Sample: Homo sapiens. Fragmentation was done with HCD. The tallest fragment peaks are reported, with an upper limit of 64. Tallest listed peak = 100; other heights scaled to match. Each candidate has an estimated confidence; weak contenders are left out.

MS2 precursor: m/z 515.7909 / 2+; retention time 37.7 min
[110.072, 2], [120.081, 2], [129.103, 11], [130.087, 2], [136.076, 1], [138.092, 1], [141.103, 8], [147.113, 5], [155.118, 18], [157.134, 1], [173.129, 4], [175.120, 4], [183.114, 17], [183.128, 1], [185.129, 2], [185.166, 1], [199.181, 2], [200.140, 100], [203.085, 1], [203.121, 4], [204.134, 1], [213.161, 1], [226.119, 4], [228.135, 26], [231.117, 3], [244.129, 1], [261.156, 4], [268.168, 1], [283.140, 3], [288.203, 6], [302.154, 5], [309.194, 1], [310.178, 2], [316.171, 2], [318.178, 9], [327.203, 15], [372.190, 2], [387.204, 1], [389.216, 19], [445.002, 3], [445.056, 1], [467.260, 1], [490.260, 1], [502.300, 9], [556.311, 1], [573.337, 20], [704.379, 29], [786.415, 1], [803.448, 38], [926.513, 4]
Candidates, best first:
- NIVMAIAGNK	very strong, 99%
Modified residues: none; Elemental formula: C44H79N13O13S; Monoisotopic mass: 1029.5641 Da; Mass error: +3.1 ppm; Intensity explained: 79%; Backbone bonds with an ion: 8 of 9; Protein: Ras-related protein Rab-31 (RAB31, Q13636); Species: Homo sapiens; Observed mass: 1029.567 Da
Assigned peaks:
200.140 → a2
803.448 → y8
704.379 → y7
228.135 → b2
573.337 → y6
389.216 → y4
327.203 → b3
129.103 → y1-H2O
502.300 → y5
318.178 → y3
302.154 → VMA internal
147.113 → y1
261.156 → y2
203.121 → VM-CO internal
231.117 → VM internal
372.190 → y4-NH3
130.087 → y1-NH3
316.171 → MAI internal
310.178 → b3-NH3
185.129 → AI internal
309.194 → b3-H2O
185.166 → IV-CO internal
203.085 → MA internal
387.204 → MAIA internal
213.161 → IV internal
244.129 → y2-NH3
786.415 → y8-NH3
157.134 → AI-CO internal
556.311 → y6-NH3